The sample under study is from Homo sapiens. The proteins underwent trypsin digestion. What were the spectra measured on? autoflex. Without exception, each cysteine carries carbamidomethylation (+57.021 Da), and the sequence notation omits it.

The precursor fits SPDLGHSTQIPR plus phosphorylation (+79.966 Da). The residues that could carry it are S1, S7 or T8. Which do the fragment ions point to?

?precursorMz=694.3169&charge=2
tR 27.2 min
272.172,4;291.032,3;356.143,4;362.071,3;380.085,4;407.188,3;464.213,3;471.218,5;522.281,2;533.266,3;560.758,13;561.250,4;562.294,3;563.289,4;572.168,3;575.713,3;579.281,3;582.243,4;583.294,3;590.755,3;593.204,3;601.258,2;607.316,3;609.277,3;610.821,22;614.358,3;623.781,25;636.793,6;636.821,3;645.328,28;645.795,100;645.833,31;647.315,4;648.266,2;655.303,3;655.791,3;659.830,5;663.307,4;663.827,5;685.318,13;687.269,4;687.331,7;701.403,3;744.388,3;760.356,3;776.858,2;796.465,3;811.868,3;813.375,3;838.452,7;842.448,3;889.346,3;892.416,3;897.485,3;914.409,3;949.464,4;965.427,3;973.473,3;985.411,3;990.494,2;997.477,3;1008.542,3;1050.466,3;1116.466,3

The modification sits at S1, so the peptide is S(+79.97)PDLGHSTQIPR. b(3) at 380.085, y(11) 2+ at 610.821 and y(7) at 838.452 can be explained by S1 but not by S7. Localization to S1 is in line with b(3) at 380.085, y(11) 2+ at 610.821 and y(7) at 838.452; localization to T8 is not.

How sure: 99%
Annotated peaks:
y(2)	272.172
y(5)	614.358
y(6)	701.403
y(7)	838.452
y(9)	1008.542
y(10) 2+	562.294
y(11) 2+	610.821
b(3)	380.085
b(10)	1116.466
b(3)-H2O	362.071
precursor-H3PO4 2+	645.328
precursor-H2O 2+	685.318
precursor-H3PO4 2+ isotope	645.833